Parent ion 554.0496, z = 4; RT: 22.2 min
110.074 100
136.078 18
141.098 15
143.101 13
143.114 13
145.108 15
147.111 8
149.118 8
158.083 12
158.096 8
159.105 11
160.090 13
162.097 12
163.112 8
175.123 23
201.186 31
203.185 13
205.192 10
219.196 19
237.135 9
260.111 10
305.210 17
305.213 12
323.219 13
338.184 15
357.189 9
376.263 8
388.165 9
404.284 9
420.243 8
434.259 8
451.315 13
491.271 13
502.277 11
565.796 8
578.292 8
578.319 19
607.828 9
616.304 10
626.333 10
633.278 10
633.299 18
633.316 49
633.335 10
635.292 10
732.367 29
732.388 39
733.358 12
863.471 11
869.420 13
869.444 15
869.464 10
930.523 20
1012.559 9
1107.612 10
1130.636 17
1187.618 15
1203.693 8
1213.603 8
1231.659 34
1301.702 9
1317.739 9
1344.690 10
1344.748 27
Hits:
* [iTRAQ8plex]-VTGRPDAETLHVMQQAR (prob. 0.90)
PTMs: an iTRAQ 8-plex tag on the N-terminus | Molecular formula: C86[13C]7H157N30[15N]O29S | Precursor error: +0.2 ppm | Explained intensity: 35% | Protein: interstitial collagenase (MMP1, A0ABI7YIQ9) | Position in protein: 77-93 | Neutral mass: 2212.169 Da | Stretches of unproven order: T2-D6, A7-T9, Q14-R17
Peak labels: y4 at 502.277, y5 at 633.316, y6 at 732.388, y7 at 869.444, b1 at 404.284, b6 at 930.523, b9 at 1231.659, b10 at 1344.748, y3-17 at 357.189, b9-17^2 at 607.828, int MQQ at 388.165, H immonium at 110.074, intact tag at 305.213

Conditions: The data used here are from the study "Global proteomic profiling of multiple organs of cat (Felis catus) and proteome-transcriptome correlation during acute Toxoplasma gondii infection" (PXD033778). organism=Felis catus. Sample details: time: 7 days post-infection. Enzyme used for proteolysis: trypsin. Mass spectrometer used: TripleTOF 5600.